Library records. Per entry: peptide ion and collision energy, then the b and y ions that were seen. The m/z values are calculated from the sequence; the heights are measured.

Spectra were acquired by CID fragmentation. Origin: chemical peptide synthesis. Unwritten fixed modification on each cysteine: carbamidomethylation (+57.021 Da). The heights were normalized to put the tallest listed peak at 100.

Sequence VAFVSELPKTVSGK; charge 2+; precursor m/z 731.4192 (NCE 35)
Mz 291.166 Int 6 [y3]
Mz 318.181 Int 19 [b3]
Mz 390.235 Int 5 [y4]
Mz 415.261 Int 3 [y8++]
Mz 417.250 Int 7 [b4]
Mz 479.782 Int 2 [y9++]
Mz 486.282 Int 4 [b9++]
Mz 491.282 Int 9 [y5]
Mz 504.282 Int 2 [b5]
Mz 523.298 Int 15 [y10++]
Mz 572.832 Int 30 [y11++]
Mz 586.340 Int 2 [b11++]
Mz 619.377 Int 5 [y6]
Mz 633.324 Int 12 [b6]
Mz 646.366 Int 47 [y12++]
Mz 658.366 Int 3 [b13++]
Mz 681.885 Int 29 [y13++]
Mz 716.430 Int 100 [y7]
Mz 746.408 Int 11 [b7]
Mz 829.514 Int 38 [y8]
Mz 843.461 Int 1 [b8]
Mz 958.557 Int 24 [y9]
Mz 971.556 Int 1 [b9]
Mz 1045.589 Int 94 [y10]
Mz 1072.604 Int 4 [b10]
Mz 1144.657 Int 16 [y11]
Mz 1171.672 Int 7 [b11]
Mz 1258.704 Int 3 [b12]
Mz 1291.726 Int 5 [y12]
Mz 1315.726 Int 4 [b13]
Mz 1362.763 Int 1 [y13]

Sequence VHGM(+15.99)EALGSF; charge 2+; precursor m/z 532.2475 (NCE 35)
Mz 166.086 Int 28 [y1]
Mz 237.135 Int 2 [b2]
Mz 253.118 Int 19 [y2]
Mz 285.621 Int 1 [b5++]
Mz 294.156 Int 2 [b3]
Mz 310.140 Int 30 [y3]
Mz 321.139 Int 1 [b6++]
Mz 377.681 Int 4 [b7++]
Mz 406.192 Int 7 [b8++]
Mz 423.224 Int 24 [y4]
Mz 441.191 Int 38 [b4]
Mz 449.708 Int 82 [b9++]
Mz 482.713 Int 5 [y9++]
Mz 494.261 Int 10 [y5]
Mz 570.234 Int 9 [b5]
Mz 623.304 Int 5 [y6]
Mz 641.271 Int 36 [b6]
Mz 754.355 Int 100 [b7]
Mz 770.339 Int 9 [y7]
Mz 811.377 Int 40 [b8]
Mz 827.360 Int 4 [y8]
Mz 898.409 Int 70 [b9]

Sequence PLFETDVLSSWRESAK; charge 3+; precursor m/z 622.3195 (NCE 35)
Mz 211.144 Int 3 [b2]
Mz 218.150 Int 1 [y2]
Mz 295.666 Int 1 [y5++]
Mz 305.182 Int 1 [y3]
Mz 358.213 Int 1 [b3]
Mz 432.222 Int 1 [y7++]
Mz 434.225 Int 1 [y4]
Mz 475.738 Int 1 [y8++]
Mz 487.255 Int 2 [b4]
Mz 532.280 Int 2 [y9++]
Mz 581.814 Int 6 [y10++]
Mz 588.303 Int 1 [b5]
Mz 590.326 Int 4 [y5]
Mz 639.328 Int 2 [y11++]
Mz 689.852 Int 5 [y12++]
Mz 703.330 Int 2 [b6]
Mz 716.367 Int 1 [b12++]
Mz 754.373 Int 13 [y13++]
Mz 776.405 Int 1 [y6]
Mz 780.888 Int 1 [b13++]
Mz 802.398 Int 1 [b7]
Mz 824.404 Int 1 [b14++]
Mz 827.907 Int 100 [y14++]
Mz 859.923 Int 1 [b15++]
Mz 863.437 Int 1 [y7]
Mz 884.449 Int 18 [y15++]
Mz 915.482 Int 1 [b8]
Mz 950.469 Int 1 [y8]
Mz 1002.514 Int 1 [b9]
Mz 1063.553 Int 1 [y9]
Mz 1089.546 Int 1 [b10]
Mz 1162.621 Int 1 [y10]
Mz 1275.626 Int 1 [b11]
Mz 1277.648 Int 1 [y11]
Mz 1378.696 Int 1 [y12]

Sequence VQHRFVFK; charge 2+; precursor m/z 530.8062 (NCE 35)
Mz 228.134 Int 14 [b2]
Mz 261.151 Int 1 [b4++]
Mz 270.663 Int 1 [y4++]
Mz 294.181 Int 46 [y2]
Mz 334.685 Int 5 [b5++]
Mz 348.713 Int 2 [y5++]
Mz 365.193 Int 8 [b3]
Mz 384.219 Int 35 [b6++]
Mz 393.250 Int 6 [y3]
Mz 417.243 Int 54 [y6++]
Mz 457.753 Int 43 [b7++]
Mz 481.272 Int 16 [y7++]
Mz 540.318 Int 10 [y4]
Mz 668.363 Int 13 [b5]
Mz 696.419 Int 19 [y5]
Mz 767.431 Int 100 [b6]
Mz 833.478 Int 79 [y6]
Mz 914.500 Int 75 [b7]
Mz 961.537 Int 1 [y7]

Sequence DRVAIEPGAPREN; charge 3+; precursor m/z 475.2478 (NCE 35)
Mz 186.106 Int 1 [b3++]
Mz 221.624 Int 1 [b4++]
Mz 258.132 Int 4 [y4++]
Mz 262.103 Int 1 [y2]
Mz 272.135 Int 1 [b2]
Mz 278.166 Int 1 [b5++]
Mz 293.651 Int 1 [y5++]
Mz 322.162 Int 1 [y6++]
Mz 342.687 Int 10 [b6++]
Mz 370.688 Int 100 [y7++]
Mz 371.204 Int 100 [b3]
Mz 391.214 Int 2 [b7++]
Mz 418.204 Int 1 [y3]
Mz 419.725 Int 3 [b8++]
Mz 435.209 Int 3 [y8++]
Mz 442.241 Int 2 [b4]
Mz 455.243 Int 49 [b9++]
Mz 491.751 Int 1 [y9++]
Mz 503.769 Int 1 [b10++]
Mz 515.257 Int 29 [y4]
Mz 527.270 Int 1 [y10++]
Mz 555.325 Int 5 [b5]
Mz 576.804 Int 1 [y11++]
Mz 581.820 Int 1 [b11++]
Mz 586.294 Int 2 [y5]
Mz 643.316 Int 2 [y6]
Mz 646.341 Int 2 [b12++]
Mz 654.855 Int 1 [y12++]
Mz 684.367 Int 41 [b6]
Mz 740.369 Int 9 [y7]
Mz 781.420 Int 1 [b7]
Mz 838.442 Int 1 [b8]
Mz 869.411 Int 1 [y8]
Mz 909.479 Int 2 [b9]
Mz 1006.532 Int 1 [b10]

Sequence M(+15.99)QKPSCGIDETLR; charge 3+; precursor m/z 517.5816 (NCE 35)
Mz 175.119 Int 3 [y1]
Mz 195.129 Int 1 [y3++]
Mz 202.602 Int 1 [b3++]
Mz 251.128 Int 1 [b4++]
Mz 276.101 Int 7 [b2]
Mz 288.203 Int 3 [y2]
Mz 294.644 Int 1 [b5++]
Mz 317.164 Int 5 [y5++]
Mz 373.706 Int 3 [y6++]
Mz 374.659 Int 6 [b6++]
Mz 389.251 Int 16 [y3]
Mz 402.217 Int 3 [y7++]
Mz 403.170 Int 14 [b7++]
Mz 404.196 Int 5 [b3]
Mz 459.712 Int 32 [b8++]
Mz 482.232 Int 9 [y8++]
Mz 501.249 Int 3 [b4]
Mz 518.293 Int 1 [y4]
Mz 574.274 Int 12 [y10++]
Mz 581.747 Int 4 [b10++]
Mz 588.281 Int 3 [b5]
Mz 632.271 Int 3 [b11++]
Mz 633.320 Int 100 [y5]
Mz 638.322 Int 27 [y11++]
Mz 688.813 Int 1 [b12++]
Mz 702.351 Int 3 [y12++]
Mz 746.404 Int 6 [y6]
Mz 748.312 Int 5 [b6]
Mz 803.426 Int 14 [y7]
Mz 805.333 Int 15 [b7]
Mz 918.417 Int 3 [b8]
Mz 963.456 Int 1 [y8]
Mz 1033.444 Int 1 [b9]
Mz 1050.488 Int 1 [y9]
Mz 1147.541 Int 1 [y10]
Mz 1162.487 Int 1 [b10]

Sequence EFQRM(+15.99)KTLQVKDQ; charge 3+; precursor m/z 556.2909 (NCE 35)
Mz 245.137 Int 9 [y4++]
Mz 262.103 Int 16 [y2]
Mz 277.118 Int 3 [b2]
Mz 281.143 Int 2 [b4++]
Mz 309.166 Int 5 [y5++]
Mz 365.708 Int 6 [y6++]
Mz 390.198 Int 20 [y3]
Mz 405.177 Int 2 [b3]
Mz 416.232 Int 7 [y7++]
Mz 418.708 Int 8 [b6++]
Mz 469.232 Int 42 [b7++]
Mz 480.280 Int 15 [y8++]
Mz 489.267 Int 35 [y4]
Mz 525.774 Int 29 [b8++]
Mz 561.278 Int 5 [b4]
Mz 589.803 Int 9 [b9++]
Mz 617.325 Int 39 [y5]
Mz 631.848 Int 11 [y10++]
Mz 639.337 Int 17 [b10++]
Mz 695.877 Int 21 [y11++]
Mz 703.385 Int 63 [b11++]
Mz 708.313 Int 8 [b5]
Mz 730.409 Int 49 [y6]
Mz 760.898 Int 100 [b12++]
Mz 831.457 Int 24 [y7]
Mz 836.408 Int 31 [b6]
Mz 937.456 Int 2 [b7]
Mz 959.552 Int 1 [y8]
Mz 1050.540 Int 1 [b8]
Mz 1106.587 Int 1 [y9]
Mz 1178.599 Int 1 [b9]
Mz 1262.688 Int 1 [y10]
Mz 1277.667 Int 1 [b10]

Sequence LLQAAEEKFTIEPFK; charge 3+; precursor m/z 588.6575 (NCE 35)
Mz 196.121 Int 1 [y3++]
Mz 227.175 Int 6 [b2]
Mz 294.181 Int 1 [y2]
Mz 317.184 Int 1 [y5++]
Mz 355.234 Int 3 [b3]
Mz 367.708 Int 1 [y6++]
Mz 391.234 Int 2 [y3]
Mz 426.271 Int 1 [b4]
Mz 441.242 Int 1 [y7++]
Mz 442.248 Int 1 [b8++]
Mz 497.308 Int 1 [b5]
Mz 505.289 Int 1 [y8++]
Mz 515.782 Int 2 [b9++]
Mz 520.277 Int 2 [y4]
Mz 566.306 Int 3 [b10++]
Mz 569.811 Int 5 [y9++]
Mz 622.848 Int 1 [b11++]
Mz 626.351 Int 1 [b6]
Mz 633.361 Int 3 [y5]
Mz 634.332 Int 4 [y10++]
Mz 669.851 Int 9 [y11++]
Mz 687.369 Int 1 [b12++]
Mz 705.369 Int 29 [y12++]
Mz 734.408 Int 4 [y6]
Mz 755.393 Int 1 [b7]
Mz 769.398 Int 100 [y13++]
Mz 809.430 Int 1 [b14++]
Mz 825.940 Int 9 [y14++]
Mz 881.477 Int 2 [y7]
Mz 883.488 Int 1 [b8]
Mz 1009.572 Int 1 [y8]
Mz 1030.557 Int 1 [b9]
Mz 1131.604 Int 1 [b10]
Mz 1138.614 Int 1 [y9]
Mz 1244.688 Int 1 [b11]
Mz 1267.657 Int 1 [y10]
Mz 1338.694 Int 1 [y11]
Mz 1373.731 Int 1 [b12]
Mz 1409.731 Int 1 [y12]

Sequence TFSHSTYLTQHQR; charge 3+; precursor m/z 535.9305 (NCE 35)
Mz 152.092 Int 1 [y2++]
Mz 175.119 Int 11 [y1]
Mz 237.111 Int 1 [b4++]
Mz 249.123 Int 36 [b2]
Mz 280.627 Int 2 [b5++]
Mz 284.651 Int 4 [y4++]
Mz 303.178 Int 33 [y2]
Mz 335.175 Int 23 [y5++]
Mz 336.155 Int 9 [b3]
Mz 412.682 Int 2 [b7++]
Mz 440.236 Int 71 [y3]
Mz 469.224 Int 14 [b8++]
Mz 473.214 Int 20 [b4]
Mz 473.249 Int 20 [y7++]
Mz 560.246 Int 11 [b5]
Mz 567.289 Int 92 [y9++]
Mz 568.295 Int 67 [y4]
Mz 583.777 Int 4 [b10++]
Mz 635.818 Int 100 [y10++]
Mz 661.294 Int 22 [b6]
Mz 669.343 Int 56 [y5]
Mz 716.336 Int 19 [b12++]
Mz 782.427 Int 15 [y6]
Mz 824.357 Int 23 [b7]
Mz 937.441 Int 16 [b8]
Mz 945.490 Int 3 [y7]
Mz 1038.489 Int 4 [b9]
Mz 1046.538 Int 3 [y8]
Mz 1133.570 Int 8 [y9]
Mz 1166.548 Int 4 [b10]
Mz 1303.607 Int 1 [b11]

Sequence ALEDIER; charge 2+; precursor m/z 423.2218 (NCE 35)
Mz 175.119 Int 4 [y1]
Mz 185.128 Int 30 [b2]
Mz 304.162 Int 7 [y2]
Mz 314.171 Int 6 [b3]
Mz 331.161 Int 3 [y5++]
Mz 387.703 Int 6 [y6++]
Mz 417.246 Int 4 [y3]
Mz 429.198 Int 1 [b4]
Mz 532.273 Int 23 [y4]
Mz 542.282 Int 4 [b5]
Mz 661.315 Int 100 [y5]
Mz 671.325 Int 2 [b6]
Mz 774.399 Int 1 [y6]

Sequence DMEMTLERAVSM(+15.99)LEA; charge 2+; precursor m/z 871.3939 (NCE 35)
Mz 332.182 Int 3 [y3]
Mz 376.117 Int 1 [b3]
Mz 479.217 Int 1 [y4]
Mz 507.158 Int 1 [b4]
Mz 511.253 Int 1 [y9++]
Mz 539.239 Int 1 [b9++]
Mz 566.249 Int 12 [y5]
Mz 588.773 Int 2 [b10++]
Mz 608.205 Int 1 [b5]
Mz 618.319 Int 1 [y11++]
Mz 632.289 Int 1 [b11++]
Mz 665.317 Int 2 [y6]
Mz 705.807 Int 25 [b12++]
Mz 721.290 Int 4 [b6]
Mz 736.355 Int 6 [y7]
Mz 748.360 Int 16 [y13++]
Mz 762.349 Int 22 [b13++]
Mz 813.880 Int 14 [y14++]
Mz 826.870 Int 100 [b14++]
Mz 850.332 Int 5 [b7]
Mz 892.456 Int 2 [y8]
Mz 1006.433 Int 4 [b8]
Mz 1021.498 Int 2 [y9]
Mz 1077.470 Int 5 [b9]
Mz 1134.582 Int 1 [y10]
Mz 1176.539 Int 48 [b10]
Mz 1235.630 Int 1 [y11]
Mz 1263.571 Int 6 [b11]
Mz 1366.671 Int 1 [y12]
Mz 1410.606 Int 12 [b12]
Mz 1495.713 Int 1 [y13]
Mz 1523.690 Int 4 [b13]